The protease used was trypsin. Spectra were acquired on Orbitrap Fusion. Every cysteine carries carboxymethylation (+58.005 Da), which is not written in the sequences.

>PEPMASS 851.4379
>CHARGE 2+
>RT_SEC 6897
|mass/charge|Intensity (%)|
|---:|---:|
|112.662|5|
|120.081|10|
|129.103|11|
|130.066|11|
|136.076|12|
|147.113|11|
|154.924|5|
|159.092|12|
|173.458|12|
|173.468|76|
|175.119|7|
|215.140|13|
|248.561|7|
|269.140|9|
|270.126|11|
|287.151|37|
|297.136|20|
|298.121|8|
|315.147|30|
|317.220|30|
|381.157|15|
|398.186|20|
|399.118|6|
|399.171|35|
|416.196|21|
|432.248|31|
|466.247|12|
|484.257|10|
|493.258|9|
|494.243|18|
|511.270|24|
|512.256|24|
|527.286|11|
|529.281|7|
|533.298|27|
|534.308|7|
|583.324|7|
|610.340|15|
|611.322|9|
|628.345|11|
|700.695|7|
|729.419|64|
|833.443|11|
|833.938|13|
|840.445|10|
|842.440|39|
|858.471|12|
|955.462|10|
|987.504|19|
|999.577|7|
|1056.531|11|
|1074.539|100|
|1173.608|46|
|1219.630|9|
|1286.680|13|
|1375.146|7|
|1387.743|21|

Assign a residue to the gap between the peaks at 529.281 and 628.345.
The residue matching the gap of 99.064 is valine (V), residue mass 99.068.

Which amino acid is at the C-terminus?
The residue is lysine (K).

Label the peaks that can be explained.
129.103	y1-H2O
147.113	y1
159.092	Imm-W
215.140	TL internal
287.151	a2
297.136	b2-H2O
298.121	b2-NH3
315.147	b2
317.220	y3
398.186	b3-H2O
399.171	b3-NH3
416.196	b3
432.248	y4
511.270	b4-H2O
512.256	b4-NH3
529.281	b4
533.298	y5
610.340	b5-H2O
611.322	b5-NH3
628.345	b5
729.419	y7
840.445	y8-H2O
842.440	precursor-H2O++
955.462	b8-H2O
987.504	y9
1056.531	y10-H2O
1074.539	y10
1173.608	y11
1387.743	y13

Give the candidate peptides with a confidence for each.
QWTLVSEEPVTN[Deamidated]GLK
Confidence: very strong, 99%

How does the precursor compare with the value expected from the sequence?
A theoretical m/z of 851.4383 puts the error at -0.5 ppm.

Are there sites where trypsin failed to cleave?
No missed cleavages.

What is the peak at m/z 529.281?
It is b4 at m/z 529.281: the first 4 residues (QWTL), charge 1+.